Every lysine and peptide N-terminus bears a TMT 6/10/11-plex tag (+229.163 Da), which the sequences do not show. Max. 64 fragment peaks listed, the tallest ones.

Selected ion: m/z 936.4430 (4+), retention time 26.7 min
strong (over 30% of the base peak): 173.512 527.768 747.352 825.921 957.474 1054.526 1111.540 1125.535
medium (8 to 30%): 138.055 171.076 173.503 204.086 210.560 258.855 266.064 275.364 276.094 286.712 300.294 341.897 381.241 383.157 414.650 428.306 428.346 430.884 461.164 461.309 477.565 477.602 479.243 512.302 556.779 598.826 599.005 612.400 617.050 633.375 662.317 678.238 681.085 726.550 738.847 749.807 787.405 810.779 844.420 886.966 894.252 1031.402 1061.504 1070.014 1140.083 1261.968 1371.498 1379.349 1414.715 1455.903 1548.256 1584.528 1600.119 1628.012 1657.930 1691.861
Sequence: GPAGPP[+15.9949]GGP[+15.9949]GDKGDP[+15.9949]GEDGQP[+15.9949]GPDGPP[+15.9949]GPAGTTGQR
Assignment confidence: speculative
Observed mass: 3741.743 Da
Fragment matches: 787.41 y8 | 844.42 y9 | 957.47 y10 | 479.24 y10++ | 1054.53 y11 | 527.77 y11++ | 1111.54 y12 | 662.32 y14++ | 747.35 y16++ | 512.30 b4 | 825.92 b14++ | 1061.50 b19++ | 1125.54 b20++ | 383.16 internal-P[+15.9949]GPD

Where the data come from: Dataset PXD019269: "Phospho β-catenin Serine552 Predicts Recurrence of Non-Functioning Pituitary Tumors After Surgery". Sample from Homo sapiens. Experimental condition: material: pituitary tumour tissue; clinical group: non-functioning pituitary tumour; extract: TiO2 phosphopeptide enrichment; tmt channels: non-invasive/non-recurrent (126), invasive (127, 129), recurrent (130); fraction: bRPLC fraction 9. Enzyme used for proteolysis: trypsin. Note that the data were acquired on LTQ Orbitrap with HCD fragmentation.